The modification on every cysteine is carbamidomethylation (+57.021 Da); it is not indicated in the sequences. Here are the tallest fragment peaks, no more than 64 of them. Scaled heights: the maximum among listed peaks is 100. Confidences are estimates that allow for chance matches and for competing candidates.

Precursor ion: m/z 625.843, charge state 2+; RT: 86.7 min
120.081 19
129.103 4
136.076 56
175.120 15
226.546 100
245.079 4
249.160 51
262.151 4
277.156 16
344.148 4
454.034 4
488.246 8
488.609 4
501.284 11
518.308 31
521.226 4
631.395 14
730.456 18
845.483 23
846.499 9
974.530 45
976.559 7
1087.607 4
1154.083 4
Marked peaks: 175.120 (y1 +R), 518.308 (y4 +PFV), 631.395 (y5 +L), 730.456 (y6 +V), 845.483 (y7 +D), 974.530 (y8 +E), 1087.607 (y9 +L), 277.156 (b2 +YL), 521.226 (b4 +ED), 501.284 (y4-NH3), 249.160 (a2), 245.079 (int. ED), 344.148 (int. EDV), 120.081 (immonium F), 136.076 (immonium Y)
Candidate: YLEDVLPFVR (confidence 99%)
Explained intensity: 69%
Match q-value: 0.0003
From protein: NADP-dependent oxidoreductase domain-containing protein (FOMPIDRAFT_1023018, S8EAD7)
Position in protein: 337-346
Precursor neutral mass: 1249.671 Da

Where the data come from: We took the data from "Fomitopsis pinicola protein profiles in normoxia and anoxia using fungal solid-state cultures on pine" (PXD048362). Biological source: Fomitopsis pinicola. The proteins underwent trypsin digestion. Spectra were acquired on Orbitrap Exploris 480.